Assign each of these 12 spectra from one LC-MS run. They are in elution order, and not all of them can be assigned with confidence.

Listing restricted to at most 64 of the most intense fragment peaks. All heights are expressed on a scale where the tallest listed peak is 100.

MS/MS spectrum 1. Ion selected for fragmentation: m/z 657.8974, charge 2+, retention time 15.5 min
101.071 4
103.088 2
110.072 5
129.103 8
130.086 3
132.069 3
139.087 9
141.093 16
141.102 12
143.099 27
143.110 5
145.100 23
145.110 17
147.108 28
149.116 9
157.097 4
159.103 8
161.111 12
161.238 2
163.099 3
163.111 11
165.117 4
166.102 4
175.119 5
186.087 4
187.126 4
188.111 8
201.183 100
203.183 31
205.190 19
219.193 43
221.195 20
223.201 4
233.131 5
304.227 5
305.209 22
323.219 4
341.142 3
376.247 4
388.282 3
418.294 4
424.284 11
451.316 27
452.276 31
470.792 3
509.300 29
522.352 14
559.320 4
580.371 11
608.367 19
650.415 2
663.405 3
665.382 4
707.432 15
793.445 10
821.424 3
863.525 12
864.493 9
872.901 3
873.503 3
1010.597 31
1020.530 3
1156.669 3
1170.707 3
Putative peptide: [+304.2054]-FGVGQAK[+304.2054] - very likely
Calculated monoisotopic mass: 1313.7917 Da; From protein: Protein kinase domain-containing protein (PCOR1329_LOCUS54399, A0ABN9V3S5); Residues the ladder does not order: none
Peak labels:
452.276  b1
509.300  b2
451.316  y1
305.209  intact tag
608.367  b3
707.432  y4
522.352  y2
863.525  y6
424.284  a1
580.371  a3
793.445  b5
864.493  b6
101.071  imm Q
665.382  b4
650.415  y3

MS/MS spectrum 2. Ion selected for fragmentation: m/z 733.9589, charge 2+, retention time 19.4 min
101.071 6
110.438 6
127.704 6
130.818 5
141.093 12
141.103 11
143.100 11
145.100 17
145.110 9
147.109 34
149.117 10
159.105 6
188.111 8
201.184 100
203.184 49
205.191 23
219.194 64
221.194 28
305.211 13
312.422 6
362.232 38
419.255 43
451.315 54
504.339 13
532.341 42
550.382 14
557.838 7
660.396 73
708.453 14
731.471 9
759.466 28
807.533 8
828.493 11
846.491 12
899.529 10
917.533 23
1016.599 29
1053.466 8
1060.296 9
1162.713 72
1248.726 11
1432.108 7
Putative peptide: [+304.2054]-GGLNISAVK[+304.2054] - very likely
Calculated monoisotopic mass: 1465.9078 Da; From protein: Heat shock protein 60 (PCOR1329_LOCUS53909, A0ABN9V2H4); Residues the ladder does not order: N4-I5
Peak labels:
451.315  y1
419.255  b2
532.341  b3
362.232  b1
1016.599  b8
759.466  b5
917.533  b7
550.382  y2
708.453  y4
305.211  intact tag
504.339  a3
846.491  b6
828.493  b6-H2O
899.529  b7-H2O
731.471  a5

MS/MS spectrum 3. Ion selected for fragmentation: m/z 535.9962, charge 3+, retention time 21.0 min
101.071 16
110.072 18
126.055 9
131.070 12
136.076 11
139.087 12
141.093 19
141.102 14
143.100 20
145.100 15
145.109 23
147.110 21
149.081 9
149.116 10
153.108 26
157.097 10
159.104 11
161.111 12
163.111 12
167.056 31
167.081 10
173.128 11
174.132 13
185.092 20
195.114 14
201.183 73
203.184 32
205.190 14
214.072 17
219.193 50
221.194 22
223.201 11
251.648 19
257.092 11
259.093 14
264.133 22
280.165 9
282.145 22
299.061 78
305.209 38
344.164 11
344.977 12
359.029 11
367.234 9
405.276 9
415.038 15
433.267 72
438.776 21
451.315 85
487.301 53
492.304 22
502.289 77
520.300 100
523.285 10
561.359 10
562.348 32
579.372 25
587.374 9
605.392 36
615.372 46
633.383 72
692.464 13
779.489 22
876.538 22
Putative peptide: [+304.2054]-QSLPPSLQK[+304.2054] - near certain
Calculated monoisotopic mass: 1604.9711 Da; Residues the ladder does not order: none
Peak labels:
520.300  b2
451.315  y1
502.289  b2-H2O
633.383  b3
433.267  b1
487.301  y6++
615.372  b3-H2O
305.209  intact tag
605.392  a3
562.348  y2-NH3
579.372  y2
264.133  int(PPS-H2O)
282.145  int(PPS)
779.489  y4
876.538  y5
492.304  a2
438.776  y5++
185.092  int(PS)
101.071  imm Q
195.114  int(PP)
692.464  y3
157.097  int(PS-CO)
167.081  int(PS-H2O)
561.359  y2-H2O
523.285  int(PPSLQ)
405.276  a1

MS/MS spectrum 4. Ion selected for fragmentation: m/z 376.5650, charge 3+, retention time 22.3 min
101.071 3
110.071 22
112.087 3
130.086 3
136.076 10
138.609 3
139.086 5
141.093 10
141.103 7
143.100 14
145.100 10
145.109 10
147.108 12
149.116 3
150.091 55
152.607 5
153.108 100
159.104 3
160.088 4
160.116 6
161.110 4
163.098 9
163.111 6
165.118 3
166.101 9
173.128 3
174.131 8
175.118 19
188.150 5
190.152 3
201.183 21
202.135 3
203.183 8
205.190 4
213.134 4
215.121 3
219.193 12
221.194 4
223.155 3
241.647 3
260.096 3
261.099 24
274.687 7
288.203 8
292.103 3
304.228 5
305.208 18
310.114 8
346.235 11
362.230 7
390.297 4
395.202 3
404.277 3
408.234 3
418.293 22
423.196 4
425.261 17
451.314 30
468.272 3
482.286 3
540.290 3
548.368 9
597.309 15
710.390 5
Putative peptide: [+304.2054]-ILGDHLR - very likely
Calculated monoisotopic mass: 1126.6765 Da; From protein: 60S ribosomal protein L36 (PCOR1329_LOCUS79113, A0ABN9XRC4); Residues the ladder does not order: none
Peak labels:
110.071  imm H
418.293  b1
175.118  y1
425.261  y3
597.309  y5
288.203  y2
710.390  y6
213.134  y3++
390.297  a1
408.234  y3-NH3
112.087  imm R-NH3
540.290  y4

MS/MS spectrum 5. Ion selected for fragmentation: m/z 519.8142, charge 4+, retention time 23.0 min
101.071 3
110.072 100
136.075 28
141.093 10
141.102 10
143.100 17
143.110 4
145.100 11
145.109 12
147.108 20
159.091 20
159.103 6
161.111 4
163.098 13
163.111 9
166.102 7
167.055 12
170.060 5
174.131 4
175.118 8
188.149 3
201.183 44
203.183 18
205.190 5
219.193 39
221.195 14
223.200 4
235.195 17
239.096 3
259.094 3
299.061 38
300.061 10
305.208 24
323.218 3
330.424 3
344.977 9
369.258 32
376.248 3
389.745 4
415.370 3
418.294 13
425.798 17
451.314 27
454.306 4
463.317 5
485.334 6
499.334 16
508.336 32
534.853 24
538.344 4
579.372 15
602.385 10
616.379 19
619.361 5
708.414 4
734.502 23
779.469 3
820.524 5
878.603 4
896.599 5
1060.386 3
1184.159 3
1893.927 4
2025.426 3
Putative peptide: [+304.2054]-K[+304.2054]LFAYHEAGK[+304.2054] - near certain
Calculated monoisotopic mass: 2075.2296 Da; Residues the ladder does not order: none
Peak labels:
110.072  imm H
369.258  b1++
508.336  y2
136.075  imm Y
451.314  y1
534.853  b4++
305.208  intact tag
616.379  b5++
425.798  b2++
499.334  b3++
579.372  y3
708.414  y4

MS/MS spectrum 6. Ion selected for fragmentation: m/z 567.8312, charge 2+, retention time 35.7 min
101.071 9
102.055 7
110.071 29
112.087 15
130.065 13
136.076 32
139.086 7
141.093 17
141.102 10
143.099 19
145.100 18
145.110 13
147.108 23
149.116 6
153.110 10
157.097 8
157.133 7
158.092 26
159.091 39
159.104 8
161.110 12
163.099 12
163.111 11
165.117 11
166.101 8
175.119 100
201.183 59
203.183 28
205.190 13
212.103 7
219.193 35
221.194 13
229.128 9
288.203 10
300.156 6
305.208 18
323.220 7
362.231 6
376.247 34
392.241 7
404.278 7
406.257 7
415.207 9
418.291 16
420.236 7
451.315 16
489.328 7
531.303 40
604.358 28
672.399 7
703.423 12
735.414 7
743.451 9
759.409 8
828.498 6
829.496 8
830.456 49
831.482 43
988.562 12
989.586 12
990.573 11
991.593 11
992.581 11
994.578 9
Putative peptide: [+304.2054]-AIDVWAR - toss-up
Peak labels:
175.119  y1
531.303  y4
159.091  imm W
376.247  b1
604.358  b3
158.092  y1-NH3
305.208  intact tag
112.087  imm R-NH3
703.423  b4
229.128  y2-NH3
415.207  y3-NH3
759.409  y6
489.328  b2

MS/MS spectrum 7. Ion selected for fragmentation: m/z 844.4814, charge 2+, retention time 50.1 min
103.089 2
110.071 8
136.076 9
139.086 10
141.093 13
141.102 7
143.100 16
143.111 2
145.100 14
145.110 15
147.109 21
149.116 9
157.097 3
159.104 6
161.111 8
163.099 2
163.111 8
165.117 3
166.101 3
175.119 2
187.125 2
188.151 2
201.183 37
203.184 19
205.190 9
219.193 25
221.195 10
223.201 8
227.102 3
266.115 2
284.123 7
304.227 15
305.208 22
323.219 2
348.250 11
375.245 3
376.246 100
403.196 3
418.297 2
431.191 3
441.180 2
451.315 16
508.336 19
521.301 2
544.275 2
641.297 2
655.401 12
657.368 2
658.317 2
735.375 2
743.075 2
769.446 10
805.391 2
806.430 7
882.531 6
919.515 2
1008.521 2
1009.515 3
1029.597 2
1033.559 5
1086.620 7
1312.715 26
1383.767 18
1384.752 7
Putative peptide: [+304.2054]-APEGFLNFGK[+304.2054] - near certain
Calculated monoisotopic mass: 1686.9555 Da; Residues the ladder does not order: P2-E3
Peak labels:
376.246  b1
1312.715  y9
305.208  intact tag
508.336  y2
451.315  y1
655.401  y3
348.250  a1
769.446  y4
284.123  int(PEG)
806.430  b5
1086.620  y7
882.531  y5
1033.559  b7
431.191  int(PEGF)
919.515  b6
658.317  int(PEGFLN)
544.275  int(PEGFL)
1029.597  y6

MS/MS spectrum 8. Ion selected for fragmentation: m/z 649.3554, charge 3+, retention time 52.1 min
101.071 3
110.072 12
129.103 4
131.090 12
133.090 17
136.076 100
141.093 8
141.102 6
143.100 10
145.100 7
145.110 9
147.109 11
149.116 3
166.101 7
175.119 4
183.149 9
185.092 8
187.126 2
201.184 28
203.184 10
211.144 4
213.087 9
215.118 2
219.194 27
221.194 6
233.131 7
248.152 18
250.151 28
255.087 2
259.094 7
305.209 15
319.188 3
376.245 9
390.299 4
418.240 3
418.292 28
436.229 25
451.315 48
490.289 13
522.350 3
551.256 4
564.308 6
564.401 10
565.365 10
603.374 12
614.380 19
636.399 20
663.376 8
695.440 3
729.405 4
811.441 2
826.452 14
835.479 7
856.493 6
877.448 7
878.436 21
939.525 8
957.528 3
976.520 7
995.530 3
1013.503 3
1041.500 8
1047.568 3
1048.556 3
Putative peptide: [+304.2054]-IFAYGTYPDYK[+304.2054] - near certain
Calculated monoisotopic mass: 1945.0447 Da; From protein: PCI domain-containing protein (PCOR1329_LOCUS37742, A0ABN9TCC5); Residues the ladder does not order: Y4-G5
Peak labels:
136.076  imm Y
451.315  y1
418.292  b1
636.399  b3
614.380  y2
305.209  intact tag
826.452  y4
565.365  b2
939.525  b6-H2O
856.493  b5
729.405  y3
390.299  a1
957.528  b6

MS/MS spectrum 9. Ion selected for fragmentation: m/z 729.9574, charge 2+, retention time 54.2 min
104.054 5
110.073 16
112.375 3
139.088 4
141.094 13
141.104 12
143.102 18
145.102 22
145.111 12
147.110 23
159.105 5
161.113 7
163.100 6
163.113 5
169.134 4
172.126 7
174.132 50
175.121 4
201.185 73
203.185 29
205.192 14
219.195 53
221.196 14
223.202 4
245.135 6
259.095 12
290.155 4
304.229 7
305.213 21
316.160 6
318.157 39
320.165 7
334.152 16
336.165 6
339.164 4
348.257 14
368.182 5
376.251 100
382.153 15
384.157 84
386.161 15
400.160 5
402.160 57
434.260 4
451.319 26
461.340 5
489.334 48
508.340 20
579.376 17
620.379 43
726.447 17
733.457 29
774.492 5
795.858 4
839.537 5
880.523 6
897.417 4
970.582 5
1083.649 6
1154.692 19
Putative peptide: [+304.2054]-AIMLFAGK[+304.2054] - very likely
Calculated monoisotopic mass: 1457.8890 Da; From protein: Cytochrome b5 heme-binding domain-containing protein (PCOR1329_LOCUS24644, A0ABN9S3P8); Residues the ladder does not order: none
Peak labels:
376.251  b1
489.334  b2
620.379  b3
733.457  b4
451.319  y1
305.213  intact tag
508.340  y2
579.376  y3
726.447  y4
348.257  a1
880.523  b5
1083.649  y7
970.582  y6
104.054  imm M
461.340  a2
839.537  y5

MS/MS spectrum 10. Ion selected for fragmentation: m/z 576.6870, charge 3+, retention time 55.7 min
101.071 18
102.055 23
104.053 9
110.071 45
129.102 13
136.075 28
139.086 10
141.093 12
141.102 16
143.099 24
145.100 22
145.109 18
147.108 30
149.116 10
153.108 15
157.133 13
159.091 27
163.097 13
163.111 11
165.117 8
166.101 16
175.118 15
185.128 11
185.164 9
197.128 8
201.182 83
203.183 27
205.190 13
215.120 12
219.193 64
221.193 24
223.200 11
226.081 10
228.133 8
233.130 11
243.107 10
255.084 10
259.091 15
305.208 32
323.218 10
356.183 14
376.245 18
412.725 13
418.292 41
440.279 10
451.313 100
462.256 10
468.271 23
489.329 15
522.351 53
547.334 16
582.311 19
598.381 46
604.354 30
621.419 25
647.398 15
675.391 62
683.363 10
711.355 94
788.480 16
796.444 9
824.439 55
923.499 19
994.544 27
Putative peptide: [+304.2054]-YNEIVAIVAK[+304.2054] - near certain
Calculated monoisotopic mass: 1727.0443 Da; From protein: IF140/IFT172/WDR19 TPR domain-containing protein (PCOR1329_LOCUS37471, A0ABN9TBI3); Residues the ladder does not order: none
Peak labels:
451.313  y1
711.355  b3
824.439  b4
522.351  y2
305.208  intact tag
136.075  imm Y
994.544  b6
621.419  y3
468.271  b1
102.055  imm E
923.499  b5
582.311  b2
440.279  a1
683.363  a3
796.444  a4

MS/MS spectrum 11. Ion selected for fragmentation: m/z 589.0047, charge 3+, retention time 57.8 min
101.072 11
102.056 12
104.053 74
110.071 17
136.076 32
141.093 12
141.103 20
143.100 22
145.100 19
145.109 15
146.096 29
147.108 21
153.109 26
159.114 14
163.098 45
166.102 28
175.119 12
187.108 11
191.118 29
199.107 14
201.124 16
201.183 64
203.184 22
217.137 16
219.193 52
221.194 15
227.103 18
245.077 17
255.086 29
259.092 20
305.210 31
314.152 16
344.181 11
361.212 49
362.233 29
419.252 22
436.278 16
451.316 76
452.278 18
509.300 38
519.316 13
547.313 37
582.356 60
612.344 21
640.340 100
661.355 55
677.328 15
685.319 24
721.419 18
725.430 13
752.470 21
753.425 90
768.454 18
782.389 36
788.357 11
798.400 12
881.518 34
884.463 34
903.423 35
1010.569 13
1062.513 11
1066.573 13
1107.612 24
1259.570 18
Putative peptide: [+304.2054]-FGMIMISVMK[+304.2054] - near certain
Calculated monoisotopic mass: 1763.9962 Da; From protein: EF-hand domain-containing protein (PCOR1329_LOCUS42801, A0ABN9TVS8); Residues the ladder does not order: S7-V8
Peak labels:
640.340  b3
753.425  b4
451.316  y1
104.053  imm M
582.356  y2
509.300  b2
884.463  b5
305.210  intact tag
612.344  a3
768.454  y4
452.278  b1
1066.573  b7-H2O
725.430  a4

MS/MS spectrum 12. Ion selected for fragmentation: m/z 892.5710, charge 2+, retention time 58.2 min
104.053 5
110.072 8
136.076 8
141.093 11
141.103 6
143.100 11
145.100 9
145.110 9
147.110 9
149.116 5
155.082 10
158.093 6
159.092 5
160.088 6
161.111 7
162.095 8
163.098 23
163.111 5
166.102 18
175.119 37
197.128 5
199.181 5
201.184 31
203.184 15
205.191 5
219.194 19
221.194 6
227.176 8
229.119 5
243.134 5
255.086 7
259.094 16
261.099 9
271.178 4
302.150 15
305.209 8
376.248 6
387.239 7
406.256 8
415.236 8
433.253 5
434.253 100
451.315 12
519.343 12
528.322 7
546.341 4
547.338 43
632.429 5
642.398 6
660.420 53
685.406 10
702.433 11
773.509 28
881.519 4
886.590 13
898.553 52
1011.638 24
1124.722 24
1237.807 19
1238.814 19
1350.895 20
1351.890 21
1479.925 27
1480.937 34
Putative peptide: [+304.2054]-EILIIPVPGFLLR - near certain
Calculated monoisotopic mass: 1783.1278 Da; From protein: EF-hand domain-containing protein (PCOR1329_LOCUS59897, A0ABN9VRX5); Residues the ladder does not order: P6-V7, P8-L12
Peak labels:
434.253  b1
660.420  b3
898.553  y8
547.338  b2
175.119  y1
773.509  b4
1124.722  y10
1011.638  y9
1351.890  y12 13C
1350.895  y12
1238.814  y11 13C
1237.807  y11
302.150  int(PGF)
886.590  b5
519.343  a2
702.433  y6
685.406  y6-NH3
155.082  int(PG)
406.256  a1
415.236  int(PGFL)
227.176  int(IL)
528.322  int(PGFLL)
158.093  y1-NH3
197.128  int(PV)
632.429  a3
199.181  int(IL-CO)
271.178  y2-NH3
881.519  y8-NH3

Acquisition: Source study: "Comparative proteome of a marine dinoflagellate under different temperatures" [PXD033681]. organism=Prorocentrum donghaiense. Peptides were produced with trypsin as the protease. Note that the data were acquired on Q Exactive with HCD fragmentation.